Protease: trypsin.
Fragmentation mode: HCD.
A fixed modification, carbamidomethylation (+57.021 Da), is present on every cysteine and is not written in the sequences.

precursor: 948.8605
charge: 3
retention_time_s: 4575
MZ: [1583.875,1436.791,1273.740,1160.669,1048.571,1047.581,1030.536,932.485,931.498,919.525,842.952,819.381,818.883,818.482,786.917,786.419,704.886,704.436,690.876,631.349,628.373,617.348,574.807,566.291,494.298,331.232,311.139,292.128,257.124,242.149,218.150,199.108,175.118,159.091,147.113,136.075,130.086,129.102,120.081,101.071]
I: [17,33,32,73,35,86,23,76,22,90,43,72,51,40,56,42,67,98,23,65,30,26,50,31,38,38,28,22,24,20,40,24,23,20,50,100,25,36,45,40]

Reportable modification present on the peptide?
Negative.

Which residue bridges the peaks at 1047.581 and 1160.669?
The gap equals 113.088 and corresponds to leucine or isoleucine (L/I), which has a residue mass of 113.084.

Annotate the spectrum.
  136.075 Imm-Y
  704.436 y6
  919.525 y8
  1047.581 y9
  1160.669 y10
  704.886 b11(2+)
  631.349 b10(2+)
  786.917 b12(2+) isotope
  574.807 b9(2+)
  147.113 y1
  120.081 Imm-F
  842.952 b13(2+)
  786.419 b12(2+)
  218.150 y2
  818.482 y7
  101.071 Imm-Q
  494.298 y4
  331.232 y3
  129.102 y1-H2O
  1436.791 y12
  1273.740 y11
  566.291 b9-NH3(2+)
  628.373 b5
  311.139 int. FY
  130.086 y1-NH3
  257.124 int. QQ
  292.128 int. YQ
  242.149 int. QL
  1583.875 y13

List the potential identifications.
RKTLETYQQLFYLLQTNPLYLAK
How sure: 99%

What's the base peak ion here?
The annotation at m/z 136.075 is Imm-Y, which stands for the immonium ion of tyrosine.

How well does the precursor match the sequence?
The theoretical value, m/z 948.8601, yields a relative error of +0.4 ppm.